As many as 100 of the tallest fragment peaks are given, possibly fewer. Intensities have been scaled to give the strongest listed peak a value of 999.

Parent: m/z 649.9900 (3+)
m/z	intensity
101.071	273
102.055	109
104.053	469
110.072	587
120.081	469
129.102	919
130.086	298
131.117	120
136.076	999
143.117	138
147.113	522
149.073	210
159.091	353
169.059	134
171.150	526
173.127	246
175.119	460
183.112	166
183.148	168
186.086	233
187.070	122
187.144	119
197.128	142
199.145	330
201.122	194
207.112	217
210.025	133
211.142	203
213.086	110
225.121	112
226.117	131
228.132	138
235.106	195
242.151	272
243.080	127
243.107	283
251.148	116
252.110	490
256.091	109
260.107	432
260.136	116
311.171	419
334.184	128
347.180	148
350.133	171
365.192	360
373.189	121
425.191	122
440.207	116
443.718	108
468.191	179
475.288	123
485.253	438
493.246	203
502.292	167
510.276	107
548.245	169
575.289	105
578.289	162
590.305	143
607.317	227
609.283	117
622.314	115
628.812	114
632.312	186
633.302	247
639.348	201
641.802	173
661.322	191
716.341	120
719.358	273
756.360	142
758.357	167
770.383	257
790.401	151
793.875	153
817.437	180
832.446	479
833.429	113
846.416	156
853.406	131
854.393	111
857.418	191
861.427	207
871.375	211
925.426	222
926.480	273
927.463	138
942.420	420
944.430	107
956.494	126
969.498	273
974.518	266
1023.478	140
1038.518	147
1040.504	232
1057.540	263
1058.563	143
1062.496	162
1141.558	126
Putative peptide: VVYADASTTNGVMHVIDR
How sure: almost certain
Other candidates: none close
Modified residues: none
Chemical formula: C83H134N24O28S
Monoisotopic mass: 1946.9520 Da
Precursor error: -2.0 ppm
Bonds covered: 10 of 17
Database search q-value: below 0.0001
Measured neutral mass: 1946.948 Da
Order not fixed by the main ion series: D5-T8, G11-V12, V15-D17
Explained peaks:
104.053 imm. M
110.072 imm. H
136.076 imm. Y
171.150 a2
175.119 y1
199.145 b2
311.171 y5-H2O 2+
350.133 YAD internal
425.191 GVMH internal
502.292 y4
622.314 y5-NH3
639.348 y5
758.357 y14 2+
770.383 y6
793.875 y15 2+
926.480 y8
1023.478 y9-NH3
1040.504 y9
1141.558 y10

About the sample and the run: The sample was obtained from Dreissena rostriformis bugensis. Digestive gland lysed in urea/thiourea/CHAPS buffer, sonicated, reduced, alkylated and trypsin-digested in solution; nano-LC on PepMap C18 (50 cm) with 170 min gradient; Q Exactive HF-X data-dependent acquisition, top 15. Sample conditions: material: digestive gland. Proteins were digested with trypsin. The instrument was Q Exactive HF-X.